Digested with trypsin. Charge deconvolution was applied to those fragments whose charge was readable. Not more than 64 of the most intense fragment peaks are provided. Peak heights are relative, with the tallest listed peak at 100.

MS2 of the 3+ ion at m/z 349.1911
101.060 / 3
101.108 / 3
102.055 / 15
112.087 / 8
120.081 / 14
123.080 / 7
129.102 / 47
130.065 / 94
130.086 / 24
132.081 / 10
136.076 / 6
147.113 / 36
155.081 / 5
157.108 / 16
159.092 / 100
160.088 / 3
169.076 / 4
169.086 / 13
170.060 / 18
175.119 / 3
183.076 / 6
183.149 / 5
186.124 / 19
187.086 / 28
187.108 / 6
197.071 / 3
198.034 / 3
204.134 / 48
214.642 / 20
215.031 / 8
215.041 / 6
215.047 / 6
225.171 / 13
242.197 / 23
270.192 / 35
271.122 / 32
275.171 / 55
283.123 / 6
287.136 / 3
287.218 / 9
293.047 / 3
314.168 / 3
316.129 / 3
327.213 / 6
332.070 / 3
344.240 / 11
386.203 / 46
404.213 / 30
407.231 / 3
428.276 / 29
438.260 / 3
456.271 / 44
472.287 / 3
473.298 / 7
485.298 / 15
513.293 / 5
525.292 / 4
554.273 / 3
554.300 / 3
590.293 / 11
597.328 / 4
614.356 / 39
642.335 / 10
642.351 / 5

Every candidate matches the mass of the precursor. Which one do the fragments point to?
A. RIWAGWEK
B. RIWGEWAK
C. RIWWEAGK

Which one? C, RIWWEAGK.

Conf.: 99%
Ions assigned: 101.108 immonium K; 102.055 immonium E; 112.087 immonium R-NH3; 129.102 y1-H2O; 130.086 y1-NH3; 147.113 y1; 159.092 immonium W; 186.124 y2-H2O; 187.108 y2-NH3; 204.134 y2; 242.197 a2; 270.192 b2; 275.171 y3; 287.136 y5-NH3²⁺; 316.129 int WE; 386.203 b5²⁺; 404.213 y4; 428.276 a3; 438.260 b3-H2O; 456.271 b3; 590.293 y5; 614.356 a4; 642.351 b4